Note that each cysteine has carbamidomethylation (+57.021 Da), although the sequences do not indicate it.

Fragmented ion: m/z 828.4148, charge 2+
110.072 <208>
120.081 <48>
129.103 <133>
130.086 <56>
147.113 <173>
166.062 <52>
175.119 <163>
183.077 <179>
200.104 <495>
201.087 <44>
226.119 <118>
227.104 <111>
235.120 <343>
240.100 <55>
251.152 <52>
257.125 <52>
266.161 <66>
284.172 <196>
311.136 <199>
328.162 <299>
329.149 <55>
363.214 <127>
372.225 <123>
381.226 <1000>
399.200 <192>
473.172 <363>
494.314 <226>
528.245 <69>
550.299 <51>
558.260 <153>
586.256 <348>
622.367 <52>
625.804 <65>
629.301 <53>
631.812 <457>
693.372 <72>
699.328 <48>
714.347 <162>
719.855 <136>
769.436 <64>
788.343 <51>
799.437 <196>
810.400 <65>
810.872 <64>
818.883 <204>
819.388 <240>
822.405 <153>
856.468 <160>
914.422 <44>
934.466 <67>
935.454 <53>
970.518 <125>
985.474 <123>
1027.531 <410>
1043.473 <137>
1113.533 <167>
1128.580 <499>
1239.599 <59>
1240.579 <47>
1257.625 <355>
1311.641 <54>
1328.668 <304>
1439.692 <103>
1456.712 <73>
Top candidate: AQQAETGNSFQLPHK
Estimated probability: 0.99
Mods: none; Intensity explained: 62%; Protein: Insulin-like peptide INSL5 (INSL5, Q9Y5Q6); Residues: 56-70; Organism: Homo sapiens; Measured neutral mass: 1654.815 Da; Stretches of unproven order: A1-Q2
Fragment ions: y3 = 381.226 | y10 = 1128.580 | b2 = 200.104 | y9 = 1027.531 | y11 = 1257.625 | internal PH = 235.120 | y12 = 1328.668 | b3 = 328.162 | y4 = 494.314 | imm H = 110.072 | b3-17 = 311.136 | y2 = 284.172 | b4 = 399.200 | b2-17 = 183.077 | y1 = 147.113 | y7 = 856.468 | y13-18^2 = 719.855 | y1-18 = 129.103 | y3-18 = 363.214 | y8 = 970.518 | y13-17 = 1439.692 | y13 = 1456.712 | b5 = 528.245 | y2-18 = 266.161 | y6 = 769.436 | y11-18 = 1239.599 | y1-17 = 130.086 | internal QAE = 329.149 | y12-17 = 1311.641 | y5 = 622.367 | internal QQ = 257.125 | imm F = 120.081 | y11-17 = 1240.579 | internal AE = 201.087

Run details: Species sampled: Homo sapiens. Spectra were acquired by HCD fragmentation.